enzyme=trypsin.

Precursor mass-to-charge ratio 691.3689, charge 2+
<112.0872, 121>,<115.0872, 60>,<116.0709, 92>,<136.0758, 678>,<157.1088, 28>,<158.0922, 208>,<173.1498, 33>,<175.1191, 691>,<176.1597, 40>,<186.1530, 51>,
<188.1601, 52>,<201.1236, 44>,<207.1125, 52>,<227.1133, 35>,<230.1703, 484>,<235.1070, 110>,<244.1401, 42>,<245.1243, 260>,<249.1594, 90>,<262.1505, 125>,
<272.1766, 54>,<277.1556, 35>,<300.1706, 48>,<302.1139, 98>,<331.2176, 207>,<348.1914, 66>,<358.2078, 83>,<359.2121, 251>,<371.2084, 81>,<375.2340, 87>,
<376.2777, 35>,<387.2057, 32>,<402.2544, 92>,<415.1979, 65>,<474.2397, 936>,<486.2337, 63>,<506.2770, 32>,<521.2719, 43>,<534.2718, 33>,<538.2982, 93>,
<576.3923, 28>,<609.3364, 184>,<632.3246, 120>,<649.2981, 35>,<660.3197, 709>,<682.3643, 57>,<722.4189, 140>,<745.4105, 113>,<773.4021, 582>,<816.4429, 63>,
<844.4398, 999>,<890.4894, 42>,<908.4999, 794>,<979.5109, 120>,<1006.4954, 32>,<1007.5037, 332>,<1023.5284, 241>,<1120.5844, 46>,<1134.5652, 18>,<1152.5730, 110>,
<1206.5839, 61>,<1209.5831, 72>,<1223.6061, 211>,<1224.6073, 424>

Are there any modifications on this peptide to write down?
The answer is yes: a TMT 6/10/11-plex tag on the N-terminus.

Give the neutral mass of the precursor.
A neutral mass of 1380.723 Da follows from (m/z − 1.00728) × 2.

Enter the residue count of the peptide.
Residues: 9.

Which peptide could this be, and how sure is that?
(tmt)-EDWIAYISR [99%]

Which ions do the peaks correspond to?
112.0872 imm R-NH3, 136.0758 imm Y, 157.1088 y1-H2O+, 158.0922 y1-NH3+, 175.1191 y1+, 201.1236 internal IS, 207.1125 internal AY-CO, 230.1703 intact tag, 235.1070 internal AY, 244.1401 y2-H2O+, 245.1243 y2-NH3+, 249.1594 internal YI-CO, 262.1505 y2+, 272.1766 internal WI-CO, 277.1556 internal YI, 300.1706 internal WI, 302.1139 internal DW, 331.2176 a1+, 348.1914 internal IAY, 358.2078 y3-NH3+, 359.2121 b1+, 371.2084 internal WIA, 375.2340 y3+, 415.1979 internal DWI, 474.2397 b2+, 486.2337 internal DWIA, 521.2719 y4-NH3+, 534.2718 internal WIAY, 538.2982 y4+, 609.3364 y5+, 632.3246 a3+, 660.3197 b3+, 682.3643 p-H2O++, 722.4189 y6+, 745.4105 a4+, 773.4021 b4+, 816.4429 a5+, 844.4398 b5+, 890.4894 y7-H2O+, 908.4999 y7+, 979.5109 a6+, 1006.4954 y8-NH3+, 1007.5037 b6+, 1023.5284 y8+, 1120.5844 b7+